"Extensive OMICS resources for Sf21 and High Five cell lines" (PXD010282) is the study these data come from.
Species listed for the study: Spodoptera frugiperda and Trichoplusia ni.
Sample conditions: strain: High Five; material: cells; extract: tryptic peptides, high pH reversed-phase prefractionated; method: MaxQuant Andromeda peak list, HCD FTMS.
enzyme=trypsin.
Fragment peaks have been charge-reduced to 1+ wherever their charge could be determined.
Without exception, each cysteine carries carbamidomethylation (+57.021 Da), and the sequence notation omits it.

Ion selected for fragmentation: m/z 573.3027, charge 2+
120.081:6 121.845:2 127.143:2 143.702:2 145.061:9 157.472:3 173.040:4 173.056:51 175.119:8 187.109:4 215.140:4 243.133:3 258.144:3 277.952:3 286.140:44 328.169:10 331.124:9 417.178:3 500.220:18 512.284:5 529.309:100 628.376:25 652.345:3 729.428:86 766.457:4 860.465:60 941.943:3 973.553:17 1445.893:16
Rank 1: (+43.01)-ELMTVPGISR
Conf.: 90%
Could also be: nothing close
Elemental formula: C48H84N14O16S
Precursor error: -0.2 ppm
Backbone bonds with an ion: 6 of 9
Neutral mass: 1144.591 Da
Order taken from the database: P6-S9
Matched peaks:
175.12 → y1
529.31 → y5
628.38 → y6
729.43 → y7
860.47 → y8
973.55 → y9
173.06 → b1
286.14 → b2
417.18 → b3
512.28 → y5-NH3
500.22 → b4-H2O
145.06 → a1
258.14 → a2